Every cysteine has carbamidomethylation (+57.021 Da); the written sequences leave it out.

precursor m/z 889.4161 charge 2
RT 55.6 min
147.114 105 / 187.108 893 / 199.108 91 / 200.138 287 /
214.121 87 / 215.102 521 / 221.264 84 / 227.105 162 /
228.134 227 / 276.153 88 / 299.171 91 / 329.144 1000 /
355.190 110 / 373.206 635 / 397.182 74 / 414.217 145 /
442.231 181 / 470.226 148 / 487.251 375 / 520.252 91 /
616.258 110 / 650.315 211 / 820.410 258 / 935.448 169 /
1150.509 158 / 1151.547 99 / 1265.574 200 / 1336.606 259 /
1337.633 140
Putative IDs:
1. DVNLADSQDGLYNPEK 99%
Mods: none | Formula: C75H116N20O30 | Theoretical neutral mass: 1776.8166 Da | Intensity explained: 84% | Bond coverage: 11 of 15 | Protein's organism: Streptococcus pneumoniae | Order taken from the database: D1-V2, D6-Q8, G10-L11
Peak assignments:
147.114 105 (y(1)) / 187.108 893 (a(2)) / 199.108 91 (int(PE-CO)) / 200.138 287 (int(NL-CO)) /
214.121 87 (none) / 215.102 521 (b(2)) / 221.264 84 (none) / 227.105 162 (int(PE)) /
228.134 227 (int(NL)) / 276.153 88 (y(2)) / 299.171 91 (int(NLA)) / 329.144 1000 (b(3)) /
355.190 110 (none) / 373.206 635 (y(3)) / 397.182 74 (none) / 414.217 145 (none) /
442.231 181 (b(4)) / 470.226 148 (y(4)-NH3) / 487.251 375 (y(4)) / 520.252 91 (none) /
616.258 110 (none) / 650.315 211 (y(5)) / 820.410 258 (y(7)) / 935.448 169 (y(8)) /
1150.509 158 (none) / 1151.547 99 (none) / 1265.574 200 (y(11)) / 1336.606 259 (y(12)) /
1337.633 140 (none)

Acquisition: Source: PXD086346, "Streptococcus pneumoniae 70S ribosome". The analysed material came from Streptococcus pneumoniae TIGR4. The study checks for ribosomal protein bL27 and its N-terminal processing in purified 70S ribosomes of Streptococcus pneumoniae. Ribosomes from wild-type TIGR4 are compared with those from a TIGR4 mutant lacking the Prp protease, one run each. Experimental condition: strain: TIGR4; material: purified 70S ribosome; genotype: wild type; extract: in-gel trypsin digest, three gel slices. Digestion protease: trypsin. Data were collected on Q Exactive HF.